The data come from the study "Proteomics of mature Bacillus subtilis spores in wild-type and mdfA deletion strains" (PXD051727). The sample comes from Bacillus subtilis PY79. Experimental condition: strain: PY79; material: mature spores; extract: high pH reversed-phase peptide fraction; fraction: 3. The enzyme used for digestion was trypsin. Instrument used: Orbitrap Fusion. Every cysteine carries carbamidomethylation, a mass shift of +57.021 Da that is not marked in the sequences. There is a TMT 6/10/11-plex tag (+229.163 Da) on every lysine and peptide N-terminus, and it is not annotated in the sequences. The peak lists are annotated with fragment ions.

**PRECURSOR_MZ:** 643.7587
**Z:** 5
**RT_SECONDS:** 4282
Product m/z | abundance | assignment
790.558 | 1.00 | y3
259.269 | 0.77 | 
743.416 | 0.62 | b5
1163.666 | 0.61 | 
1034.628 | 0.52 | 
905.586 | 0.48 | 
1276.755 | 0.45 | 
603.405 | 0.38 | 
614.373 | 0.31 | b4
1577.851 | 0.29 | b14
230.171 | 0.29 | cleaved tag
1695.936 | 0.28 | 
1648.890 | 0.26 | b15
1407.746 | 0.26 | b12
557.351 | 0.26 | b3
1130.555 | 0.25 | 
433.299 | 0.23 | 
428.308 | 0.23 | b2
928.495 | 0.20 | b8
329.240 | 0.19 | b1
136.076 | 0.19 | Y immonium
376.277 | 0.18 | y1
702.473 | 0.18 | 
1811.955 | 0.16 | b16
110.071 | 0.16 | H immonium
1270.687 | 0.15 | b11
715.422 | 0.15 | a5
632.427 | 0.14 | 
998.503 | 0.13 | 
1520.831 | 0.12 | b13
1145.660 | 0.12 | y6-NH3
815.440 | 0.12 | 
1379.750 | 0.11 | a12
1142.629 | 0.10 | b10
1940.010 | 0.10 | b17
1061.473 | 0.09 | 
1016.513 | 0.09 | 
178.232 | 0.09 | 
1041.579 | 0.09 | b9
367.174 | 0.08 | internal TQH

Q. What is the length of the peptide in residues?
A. 24 residues.

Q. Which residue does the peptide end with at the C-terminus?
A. Residue: lysine (K).

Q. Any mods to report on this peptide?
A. None.

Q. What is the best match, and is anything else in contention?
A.
  VVEGEAGGITQHIGAYQIEENGKK, confident
Likely interfering peptide: IIEDDGGSNVVGLGK, charge 3, m/z 644.36; its peaks: y2 433.299, y4 603.405, y5 702.473, b5 815.440, b8 1016.513, b9 1130.555